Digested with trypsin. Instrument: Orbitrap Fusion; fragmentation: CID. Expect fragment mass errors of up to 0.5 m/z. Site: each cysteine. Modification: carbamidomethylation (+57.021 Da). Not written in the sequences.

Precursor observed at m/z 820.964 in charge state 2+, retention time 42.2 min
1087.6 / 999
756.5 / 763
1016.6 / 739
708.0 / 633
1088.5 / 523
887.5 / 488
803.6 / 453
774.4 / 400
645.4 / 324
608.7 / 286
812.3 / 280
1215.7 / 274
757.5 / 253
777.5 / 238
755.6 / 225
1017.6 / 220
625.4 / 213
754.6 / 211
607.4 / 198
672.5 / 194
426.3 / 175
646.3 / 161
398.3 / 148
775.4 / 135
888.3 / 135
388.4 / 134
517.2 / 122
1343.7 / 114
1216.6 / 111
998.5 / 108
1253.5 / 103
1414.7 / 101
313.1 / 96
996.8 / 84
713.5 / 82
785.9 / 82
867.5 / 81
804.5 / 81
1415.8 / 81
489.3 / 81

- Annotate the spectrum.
  y3: 388.4
a5: 398.3
b5: 426.3
y4: 517.2
b7-H2O: 607.4
y10^2+: 608.7
b7: 625.4
y5: 645.4
y5 isotope: 646.3
y12^2+: 672.5
y13^2+: 708.0
b8: 754.6
y14-H2O^2+: 755.6
y6: 774.4
y6 isotope: 775.4
p-H2O^2+: 812.3
b9: 867.5
y7: 887.5
y7 isotope: 888.3
b10: 996.8
y8-H2O: 998.5
y8: 1016.6
y8 isotope: 1017.6
y9: 1087.6
y9 isotope: 1088.5
y10: 1215.7
y10 isotope: 1216.6
y12: 1343.7
y13: 1414.7
y13 isotope: 1415.8

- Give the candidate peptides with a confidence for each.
  LIAGAKAEIEQEVNR (near certain, 99%)

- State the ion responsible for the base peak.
  Ion: y9. m/z: 1087.6. Corresponds to the last 9 residues (AEIEQEVNR), charge 1+.

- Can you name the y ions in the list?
  y3, y4, y5, y6, y7, y8, y9, y10, y12 and y13.

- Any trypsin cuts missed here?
  Yes, 1: after K6.